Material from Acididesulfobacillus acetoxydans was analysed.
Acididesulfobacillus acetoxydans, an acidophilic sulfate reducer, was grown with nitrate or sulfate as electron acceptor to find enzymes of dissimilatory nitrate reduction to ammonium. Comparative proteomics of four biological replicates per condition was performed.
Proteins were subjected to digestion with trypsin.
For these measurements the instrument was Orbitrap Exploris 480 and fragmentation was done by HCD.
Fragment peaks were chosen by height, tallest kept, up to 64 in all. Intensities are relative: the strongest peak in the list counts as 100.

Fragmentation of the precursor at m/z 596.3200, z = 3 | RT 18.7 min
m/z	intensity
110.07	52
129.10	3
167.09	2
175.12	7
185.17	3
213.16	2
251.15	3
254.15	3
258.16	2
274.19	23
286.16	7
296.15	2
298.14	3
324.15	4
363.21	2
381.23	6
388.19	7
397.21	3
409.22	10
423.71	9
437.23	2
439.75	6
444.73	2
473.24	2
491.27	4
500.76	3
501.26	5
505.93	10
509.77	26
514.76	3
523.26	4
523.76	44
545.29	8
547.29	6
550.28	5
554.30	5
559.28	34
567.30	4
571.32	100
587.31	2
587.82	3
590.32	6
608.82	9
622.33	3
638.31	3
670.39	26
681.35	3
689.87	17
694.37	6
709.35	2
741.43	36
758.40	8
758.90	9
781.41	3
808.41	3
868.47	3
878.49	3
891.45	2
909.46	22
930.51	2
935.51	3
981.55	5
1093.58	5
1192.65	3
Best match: GTLHWVSAGHAVPAEVR
P(correct): 0.99
Modified residues: none
Monoisotopic mass: 1785.9275 Da
Share of listed intensity explained: 81%
Protein: Glutamine--tRNA ligase (glnS, A0A8S0VX68)
Organism: Acididesulfobacillus acetoxydans
Order not fixed by the main ion series: G1-L3, S7-A8, P13-E15
Peak labels:
- 175.12: y1
- 274.19: y2
- 571.32: y5
- 286.16: y5++
- 670.39: y6
- 741.43: y7
- 878.49: y8
- 439.75: y8++
- 935.51: y9
- 1093.58: y11
- 547.29: y11++
- 1192.65: y12
- 689.87: y13++
- 758.40: y14++
- 505.93: y14+++
- 409.22: b4
- 694.37: b6
- 909.46: b9
- 523.76: b10++
- 559.28: b11++
- 608.82: b12++
- 554.30: y5-NH3
- 681.35: y13-NH3++
- 254.15: b3-H2O
- 891.45: b9-H2O
- 514.76: b10-H2O++
- 550.28: b11-H2O++
- 381.23: a4
- 590.32: parent-H2O+++
- 251.15: int(LH)
- 296.15: int(HW-CO)
- 298.14: int(PAE)
- 324.15: int(HW)
- 397.21: int(VPAE)
- 437.23: int(LHW)
- 110.07: imm. H
- 758.90: y14++ 13C